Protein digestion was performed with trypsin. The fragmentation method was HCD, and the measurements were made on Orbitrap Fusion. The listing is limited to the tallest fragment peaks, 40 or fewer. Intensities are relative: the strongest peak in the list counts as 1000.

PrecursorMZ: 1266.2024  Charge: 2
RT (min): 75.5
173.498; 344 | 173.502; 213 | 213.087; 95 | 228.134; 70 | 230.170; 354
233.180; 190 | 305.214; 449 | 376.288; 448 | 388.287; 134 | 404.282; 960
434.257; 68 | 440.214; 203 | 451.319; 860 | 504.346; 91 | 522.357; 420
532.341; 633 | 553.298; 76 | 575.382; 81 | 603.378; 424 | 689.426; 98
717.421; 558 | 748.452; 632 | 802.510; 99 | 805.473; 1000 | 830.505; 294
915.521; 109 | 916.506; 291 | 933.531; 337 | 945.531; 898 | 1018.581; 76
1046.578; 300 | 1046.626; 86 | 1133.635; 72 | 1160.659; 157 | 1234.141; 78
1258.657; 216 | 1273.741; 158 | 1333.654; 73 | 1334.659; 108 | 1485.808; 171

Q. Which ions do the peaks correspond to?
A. 451.319 (y1), 522.357 (y2), 748.452 (y4), 805.473 (y5), 933.531 (y6), 1160.659 (y8), 1273.741 (y9), 404.282 (b1), 532.341 (b2), 603.378 (b3), 717.421 (b4), 830.505 (b5), 945.531 (b6), 1046.578 (b7), 1258.657 (b9), 915.521 (y6-18), 916.506 (y6-17), 376.288 (a1), 504.346 (a2), 575.382 (a3), 689.426 (a4), 802.510 (a5), 1018.581 (a7), 213.087 (PD internal), 228.134 (NL internal), 440.214 (PDIN internal), 553.298 (PDINI internal), 305.214 (whole tag)

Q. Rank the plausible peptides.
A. [TMTpro]-VQANLDTPDINIQGPEAK[TMTpro]
Confidence: 99%

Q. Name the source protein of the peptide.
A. AHNAK nucleoprotein (Ahnak, A0ABK0LFP9), residues 4966 to 4983.

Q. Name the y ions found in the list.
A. y1, y2, y4, y5, y6, y8 and y9.

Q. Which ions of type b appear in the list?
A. b1, b2, b3, b4, b5, b6, b7 and b9.

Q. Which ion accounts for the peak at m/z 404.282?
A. The peak at m/z 404.282 is b1: the first residue (V), charge 1+.